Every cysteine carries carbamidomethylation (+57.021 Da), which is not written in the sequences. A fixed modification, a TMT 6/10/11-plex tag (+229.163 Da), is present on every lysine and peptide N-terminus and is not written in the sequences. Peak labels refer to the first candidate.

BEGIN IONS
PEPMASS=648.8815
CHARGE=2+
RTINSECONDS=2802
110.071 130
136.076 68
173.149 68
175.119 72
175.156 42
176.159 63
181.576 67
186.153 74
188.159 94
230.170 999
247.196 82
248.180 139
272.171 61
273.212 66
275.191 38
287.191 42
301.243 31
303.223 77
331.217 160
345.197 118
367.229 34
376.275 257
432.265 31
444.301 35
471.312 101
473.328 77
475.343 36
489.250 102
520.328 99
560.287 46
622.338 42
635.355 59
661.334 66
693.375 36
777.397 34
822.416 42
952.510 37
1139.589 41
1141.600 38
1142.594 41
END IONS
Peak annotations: {"230.17": "whole tag", "376.28": "y1+", "136.08": "imm(Y)", "822.42": "b6+", "622.34": "b4+", "475.34": "y2+", "693.38": "b5+"}
Suggested sequence: YGTAAEVK
Certainty: very likely, 90%
Mods: only the fixed ones
Molecular formula: C53[13C]8H99N11[15N]2O17
Calculated mass: 1295.7491 Da
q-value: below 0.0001
Protein match: Matrilin-4 (Matn4, O89029)
Location: 445-452
Observed mass: 1295.748 Da
Order not shown by the fragments: Y1-A4

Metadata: The sample is from Mus musculus. Proteins were digested with trypsin. Spectra were acquired by HCD fragmentation; the instrument was Orbitrap Eclipse.